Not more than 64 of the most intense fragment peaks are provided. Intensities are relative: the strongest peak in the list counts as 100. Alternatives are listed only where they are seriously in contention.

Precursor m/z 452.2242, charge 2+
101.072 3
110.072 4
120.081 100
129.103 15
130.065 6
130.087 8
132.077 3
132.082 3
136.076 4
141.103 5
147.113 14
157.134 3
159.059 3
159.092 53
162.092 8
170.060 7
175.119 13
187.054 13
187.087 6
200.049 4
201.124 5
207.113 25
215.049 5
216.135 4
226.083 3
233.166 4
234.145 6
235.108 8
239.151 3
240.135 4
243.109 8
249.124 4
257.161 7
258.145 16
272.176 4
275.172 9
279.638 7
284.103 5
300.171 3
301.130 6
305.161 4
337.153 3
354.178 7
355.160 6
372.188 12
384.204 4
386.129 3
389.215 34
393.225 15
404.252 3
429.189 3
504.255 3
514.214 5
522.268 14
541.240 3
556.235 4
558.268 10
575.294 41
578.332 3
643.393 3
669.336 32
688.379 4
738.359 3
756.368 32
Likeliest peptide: FSFEAFR (0.99)
Modified residues: none | Monoisotopic mass: 902.4287 Da | Error: +5.7 ppm | Bond coverage: 5 of 6 | Protein: ZP domain-containing protein-like (LOC116286478, A0A6P8H0E9) | Location: 243-249 | Order not fixed by the main ion series: A5-F6
What each peak is: 120.081 F immonium; 175.119 y1; 207.113 a2; 235.108 b2; 305.161 y2-NH3; 354.178 a3; 393.225 y3; 504.255 y4-H2O; 522.268 y4; 669.336 y5; 738.359 y6-H2O; 756.368 y6

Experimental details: Organism(s): Actinia fragacea. Sample conditions: extract: SDT buffer protein extract, trypsin digest. Protease: trypsin. These are HCD spectra acquired on Q Exactive HF.